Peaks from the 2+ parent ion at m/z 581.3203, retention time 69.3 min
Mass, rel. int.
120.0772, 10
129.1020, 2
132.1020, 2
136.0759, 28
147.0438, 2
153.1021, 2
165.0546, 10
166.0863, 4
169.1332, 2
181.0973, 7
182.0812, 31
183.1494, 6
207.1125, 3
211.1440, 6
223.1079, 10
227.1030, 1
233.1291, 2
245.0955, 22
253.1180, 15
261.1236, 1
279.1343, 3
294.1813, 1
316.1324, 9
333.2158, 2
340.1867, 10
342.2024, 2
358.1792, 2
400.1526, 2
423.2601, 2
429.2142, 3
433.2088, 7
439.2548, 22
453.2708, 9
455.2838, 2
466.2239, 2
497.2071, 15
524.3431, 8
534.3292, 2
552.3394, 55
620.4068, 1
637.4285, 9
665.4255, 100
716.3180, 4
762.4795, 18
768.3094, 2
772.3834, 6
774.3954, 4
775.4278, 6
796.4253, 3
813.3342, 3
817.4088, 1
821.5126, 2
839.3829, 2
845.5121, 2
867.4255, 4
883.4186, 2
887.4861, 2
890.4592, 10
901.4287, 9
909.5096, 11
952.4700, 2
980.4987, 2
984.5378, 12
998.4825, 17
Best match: IPIEVIPM[+15.9949]AY [99%]
Modifications: oxidation on M8
Molecular formula: C55H88N10O15S
Calculated monoisotopic mass: 1160.6151 Da
Matched intensity: 74%
Bonds covered: 7 of 9
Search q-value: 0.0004
Protein: Ribose-5-phosphate isomerase (RPIA, P49247)
Taxon: Homo sapiens
Precursor neutral mass: 1160.626 Da
Order not shown by the fragments: I1-P2, I3-E4
Peaks accounted for: 182.0812 y(1); 253.1180 y(2); 400.1526 y(3); 497.2071 y(4); 211.1440 b(2); 453.2708 b(4); 552.3394 b(5); 665.4255 b(6); 762.4795 b(7); 909.5096 b(8); 433.2088 y(4)-CH4SO; 887.4861 y(8)-CH4SO; 984.5378 y(9)-CH4SO; 534.3292 b(5)-H2O; 845.5121 b(8)-CH4SO; 183.1494 a(2); 524.3431 a(5); 637.4285 a(6); 245.0955 internal PM[+15.9949]; 316.1324 internal PM[+15.9949]A; 340.1867 internal PIE; 342.2024 internal IEV; 358.1792 internal IPM[+15.9949]; 429.2142 internal IPM[+15.9949]A; 439.2548 internal PIEV; 455.2838 internal IEVI; 136.0759 immonium Y

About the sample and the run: Sample source (organism): Homo sapiens. Sample conditions: strain: C1R.B*35:01; material: B-lymphoblastoid cells; genotype: transfected with HLA-B*35:01; treatment: uninfected; extract: HLA class I peptides immunopurified with W6/32 antibody; fraction: pool 6. No protease step here; the peptides were measured undigested. Mass spectrometer used: Q Exactive.